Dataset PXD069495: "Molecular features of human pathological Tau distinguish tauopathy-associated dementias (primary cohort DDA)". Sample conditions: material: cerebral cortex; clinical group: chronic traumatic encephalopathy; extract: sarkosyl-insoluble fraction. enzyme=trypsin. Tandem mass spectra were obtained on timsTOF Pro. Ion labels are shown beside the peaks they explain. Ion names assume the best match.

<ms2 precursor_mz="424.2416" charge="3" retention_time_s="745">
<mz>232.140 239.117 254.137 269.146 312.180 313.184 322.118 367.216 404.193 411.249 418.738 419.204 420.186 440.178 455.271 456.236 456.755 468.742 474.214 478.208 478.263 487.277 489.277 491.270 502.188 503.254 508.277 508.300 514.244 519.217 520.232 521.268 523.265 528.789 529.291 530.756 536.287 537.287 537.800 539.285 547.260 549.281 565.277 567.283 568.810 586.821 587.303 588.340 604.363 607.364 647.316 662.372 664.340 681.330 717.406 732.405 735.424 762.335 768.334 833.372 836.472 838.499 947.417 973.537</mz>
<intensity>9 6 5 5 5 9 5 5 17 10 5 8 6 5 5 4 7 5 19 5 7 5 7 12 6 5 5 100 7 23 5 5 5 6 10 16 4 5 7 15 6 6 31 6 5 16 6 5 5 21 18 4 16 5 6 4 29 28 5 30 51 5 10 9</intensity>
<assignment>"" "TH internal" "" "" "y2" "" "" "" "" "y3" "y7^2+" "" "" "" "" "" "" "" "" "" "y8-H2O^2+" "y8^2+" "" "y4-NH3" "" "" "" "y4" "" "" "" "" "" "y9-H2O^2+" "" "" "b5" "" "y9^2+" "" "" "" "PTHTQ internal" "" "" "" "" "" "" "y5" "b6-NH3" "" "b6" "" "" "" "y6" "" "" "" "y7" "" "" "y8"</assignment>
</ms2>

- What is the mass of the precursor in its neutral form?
  Computed: 1269.703 Da. Method: (m/z − 1.00728) × 3.

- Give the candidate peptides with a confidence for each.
  VPTHTQVPVHR - 99%

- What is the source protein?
  Sorting nexin-18 (SNX18, Q96RF0), residues 301 to 311.

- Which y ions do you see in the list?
  y2, y3, y4, y5, y6, y7, y8 and y9.